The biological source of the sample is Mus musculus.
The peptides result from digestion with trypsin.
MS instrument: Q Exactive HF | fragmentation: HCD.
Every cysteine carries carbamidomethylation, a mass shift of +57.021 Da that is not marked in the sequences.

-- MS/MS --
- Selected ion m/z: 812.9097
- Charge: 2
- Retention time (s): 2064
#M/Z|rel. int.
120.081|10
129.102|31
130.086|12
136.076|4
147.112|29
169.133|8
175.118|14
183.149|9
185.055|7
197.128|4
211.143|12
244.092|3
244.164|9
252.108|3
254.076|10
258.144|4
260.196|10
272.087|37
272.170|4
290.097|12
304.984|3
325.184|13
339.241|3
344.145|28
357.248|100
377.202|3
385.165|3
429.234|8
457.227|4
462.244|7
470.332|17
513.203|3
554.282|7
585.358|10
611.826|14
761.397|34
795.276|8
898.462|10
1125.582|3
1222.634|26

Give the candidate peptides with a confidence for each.
DSSLPVQHPSSLTEK
Reliability: 99%
Other candidates: none

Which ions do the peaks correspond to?
129.102: y1-H2O, 130.086: y1-NH3, 147.112: y1, 185.055: b2-H2O, 258.144: y2-H2O, 272.087: b3-H2O, 290.097: b3, 325.184: PVQ internal, 377.202: y3, 385.165: b4-H2O, 462.244: PVQH internal, 611.826: y11²⁺, 761.397: y7, 898.462: y8, 1125.582: y10, 1222.634: y11